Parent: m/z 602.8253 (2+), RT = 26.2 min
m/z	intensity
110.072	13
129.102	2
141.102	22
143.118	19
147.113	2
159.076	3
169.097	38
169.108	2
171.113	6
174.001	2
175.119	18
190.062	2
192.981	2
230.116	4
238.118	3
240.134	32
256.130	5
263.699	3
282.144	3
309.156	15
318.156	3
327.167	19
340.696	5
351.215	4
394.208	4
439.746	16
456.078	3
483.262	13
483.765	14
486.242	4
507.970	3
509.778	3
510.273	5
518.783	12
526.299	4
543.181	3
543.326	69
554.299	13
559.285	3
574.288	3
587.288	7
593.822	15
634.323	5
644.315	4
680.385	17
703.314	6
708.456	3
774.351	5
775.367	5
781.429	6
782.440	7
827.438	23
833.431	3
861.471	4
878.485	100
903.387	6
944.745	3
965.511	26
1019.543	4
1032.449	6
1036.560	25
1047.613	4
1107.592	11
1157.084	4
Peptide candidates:
1. PAASPTHPSAIR (0.99)
Mods: none; Protein's organism: Homo sapiens; Measured neutral mass: 1203.636 Da
Peaks accounted for: 878.485 -> y8 | 543.326 -> y5 | 169.097 -> b2 | 240.134 -> b3 | 965.511 -> y9 | 1036.560 -> y10 | 141.102 -> a2 | 327.167 -> b4 | 175.119 -> y1 | 680.385 -> y6 | 439.746 -> y8(2+) | 593.822 -> prec-H2O(2+) | 309.156 -> b4-H2O | 483.765 -> y9(2+)+i | 483.262 -> y9(2+) | 110.072 -> immonium H | 554.299 -> y11(2+) | 518.783 -> y10(2+) | 1107.592 -> y11 | 781.429 -> y7 | 340.696 -> y6(2+) | 256.130 -> ASP internal | 526.299 -> y5-NH3 | 230.116 -> AAS internal | 644.315 -> b7-H2O | 159.076 -> AS internal | 238.118 -> ASP-H2O internal | 509.778 -> y10-H2O(2+)

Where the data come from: The sample comes from Homo sapiens. The method of fragmentation was HCD.